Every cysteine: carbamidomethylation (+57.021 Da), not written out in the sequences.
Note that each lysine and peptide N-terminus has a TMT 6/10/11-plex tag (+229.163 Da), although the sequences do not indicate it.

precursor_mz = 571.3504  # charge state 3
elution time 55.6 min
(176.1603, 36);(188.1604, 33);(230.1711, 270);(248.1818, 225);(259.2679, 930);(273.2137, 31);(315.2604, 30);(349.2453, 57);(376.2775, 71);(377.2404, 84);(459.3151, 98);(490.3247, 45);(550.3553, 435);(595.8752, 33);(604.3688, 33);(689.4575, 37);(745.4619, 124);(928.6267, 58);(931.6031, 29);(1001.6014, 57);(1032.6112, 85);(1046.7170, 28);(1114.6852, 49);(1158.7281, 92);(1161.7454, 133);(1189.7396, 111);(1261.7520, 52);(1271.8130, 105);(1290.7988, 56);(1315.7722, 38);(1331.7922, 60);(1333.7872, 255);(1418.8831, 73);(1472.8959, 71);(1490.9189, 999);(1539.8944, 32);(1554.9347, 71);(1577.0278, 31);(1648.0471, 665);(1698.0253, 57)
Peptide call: FLGGIKDM[Oxidation]K, probable, 90%
Formula: C70[13C]12H137N14[15N]3O19S
Monoisotopic mass: 1711.0311 Da
Precursor mass error: -1.0 ppm
Cleavages seen: 5 of 8
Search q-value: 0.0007
Protein: Small ribosomal subunit protein uS2 (rpsB, P21464)
Position in protein: 147-155
Taxon: Bacillus subtilis
Residues whose order the peaks leave open: I5-D7
Annotation:
(176.1603, 36) "?";(188.1604, 33) "?";(230.1711, 270) "cleaved tag";(248.1818, 225) "?";(259.2679, 930) "?";(273.2137, 31) "?";(315.2604, 30) "?";(349.2453, 57) "a1+";(376.2775, 71) "y1+";(377.2404, 84) "b1+";(459.3151, 98) "y2-CH4SO+";(490.3247, 45) "b2+";(550.3553, 435) "?";(595.8752, 33) "?";(604.3688, 33) "b4+";(689.4575, 37) "?";(745.4619, 124) "?";(928.6267, 58) "?";(931.6031, 29) "y4-CH4SO+";(1001.6014, 57) "?";(1032.6112, 85) "?";(1046.7170, 28) "?";(1114.6852, 49) "?";(1158.7281, 92) "y7-CH4SO+";(1161.7454, 133) "a7+";(1189.7396, 111) "b7+";(1261.7520, 52) "?";(1271.8130, 105) "y8-CH4SO+";(1290.7988, 56) "?";(1315.7722, 38) "?";(1331.7922, 60) "?";(1333.7872, 255) "?";(1418.8831, 73) "?";(1472.8959, 71) "?";(1490.9189, 999) "?";(1539.8944, 32) "?";(1554.9347, 71) "?";(1577.0278, 31) "?";(1648.0471, 665) "?";(1698.0253, 57) "?"

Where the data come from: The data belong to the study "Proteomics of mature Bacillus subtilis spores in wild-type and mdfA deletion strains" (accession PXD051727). Source organism: Bacillus subtilis PY79. Spores lysed in 8 M urea, reduced with TCEP, alkylated with chloroacetamide, digested with LysC and trypsin, C18 desalted, TMT10plex labelled, high-pH reversed-phase fractionated into 8 fractions; nano-UPLC C18 with Orbitrap Fusion Lumos HCD data-dependent acquisition. Recorded for this sample: strain: PY79; material: mature spores; extract: high pH reversed-phase peptide fraction; fraction: 8. The protease here was trypsin.